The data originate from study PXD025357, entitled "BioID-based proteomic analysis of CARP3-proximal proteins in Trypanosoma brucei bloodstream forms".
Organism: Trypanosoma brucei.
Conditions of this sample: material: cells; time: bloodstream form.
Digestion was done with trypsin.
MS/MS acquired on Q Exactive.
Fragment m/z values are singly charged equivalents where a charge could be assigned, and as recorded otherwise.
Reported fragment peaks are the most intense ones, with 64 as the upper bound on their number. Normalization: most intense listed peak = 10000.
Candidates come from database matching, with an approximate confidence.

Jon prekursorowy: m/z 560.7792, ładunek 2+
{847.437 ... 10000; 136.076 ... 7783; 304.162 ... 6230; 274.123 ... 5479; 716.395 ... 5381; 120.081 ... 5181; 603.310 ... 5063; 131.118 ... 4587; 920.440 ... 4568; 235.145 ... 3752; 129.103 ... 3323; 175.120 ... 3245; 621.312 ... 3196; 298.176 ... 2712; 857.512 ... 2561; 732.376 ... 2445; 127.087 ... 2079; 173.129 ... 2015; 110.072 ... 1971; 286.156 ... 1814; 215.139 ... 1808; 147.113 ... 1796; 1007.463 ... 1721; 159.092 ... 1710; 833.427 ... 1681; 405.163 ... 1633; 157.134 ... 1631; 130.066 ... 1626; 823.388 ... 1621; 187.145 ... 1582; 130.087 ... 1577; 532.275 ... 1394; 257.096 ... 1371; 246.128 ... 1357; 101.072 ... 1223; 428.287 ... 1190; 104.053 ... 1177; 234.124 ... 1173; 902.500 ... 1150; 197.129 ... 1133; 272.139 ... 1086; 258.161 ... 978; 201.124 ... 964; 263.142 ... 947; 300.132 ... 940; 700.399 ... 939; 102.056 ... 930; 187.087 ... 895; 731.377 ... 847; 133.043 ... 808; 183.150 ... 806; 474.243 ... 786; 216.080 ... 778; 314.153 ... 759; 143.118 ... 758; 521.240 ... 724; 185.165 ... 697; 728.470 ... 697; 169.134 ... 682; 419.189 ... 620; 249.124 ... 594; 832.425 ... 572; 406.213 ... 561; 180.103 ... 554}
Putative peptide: LC(cam)MLALDER (confidence 0.99)
PTMs: carbamidomethylation on C2
Chemical formula: C46H81N13O15S2
Precursor error: +2.0 ppm
Protein match: Nodulin-like domain-containing protein (Tb07.10C21.20, Q582K8)
Residues: 558-566
Taxon: Trypanosoma brucei
Measured neutral mass: 1119.544 Da
Fragment matches:
{847.437 ... 10000 y7; 136.076 ... 7783 unknown; 304.162 ... 6230 y2; 274.123 ... 5479 b2; 716.395 ... 5381 y6; 120.081 ... 5181 unknown; 603.310 ... 5063 y5; 131.118 ... 4587 unknown; 920.440 ... 4568 unknown; 235.145 ... 3752 unknown; 129.103 ... 3323 unknown; 175.120 ... 3245 y1; 621.312 ... 3196 unknown; 298.176 ... 2712 unknown; 857.512 ... 2561 unknown; 732.376 ... 2445 unknown; 127.087 ... 2079 unknown; 173.129 ... 2015 unknown; 110.072 ... 1971 unknown; 286.156 ... 1814 unknown; 215.139 ... 1808 unknown; 147.113 ... 1796 unknown; 1007.463 ... 1721 y8; 159.092 ... 1710 unknown; 833.427 ... 1681 unknown; 405.163 ... 1633 b3; 157.134 ... 1631 unknown; 130.066 ... 1626 unknown; 823.388 ... 1621 unknown; 187.145 ... 1582 unknown; 130.087 ... 1577 unknown; 532.275 ... 1394 y4; 257.096 ... 1371 unknown; 246.128 ... 1357 a2; 101.072 ... 1223 unknown; 428.287 ... 1190 unknown; 104.053 ... 1177 immonium M; 234.124 ... 1173 unknown; 902.500 ... 1150 unknown; 197.129 ... 1133 unknown; 272.139 ... 1086 unknown; 258.161 ... 978 unknown; 201.124 ... 964 unknown; 263.142 ... 947 unknown; 300.132 ... 940 unknown; 700.399 ... 939 unknown; 102.056 ... 930 immonium E; 187.087 ... 895 unknown; 731.377 ... 847 unknown; 133.043 ... 808 immonium C(cam); 183.150 ... 806 unknown; 474.243 ... 786 unknown; 216.080 ... 778 unknown; 314.153 ... 759 unknown; 143.118 ... 758 unknown; 521.240 ... 724 unknown; 185.165 ... 697 unknown; 728.470 ... 697 unknown; 169.134 ... 682 unknown; 419.189 ... 620 y3; 249.124 ... 594 unknown; 832.425 ... 572 unknown; 406.213 ... 561 unknown; 180.103 ... 554 unknown}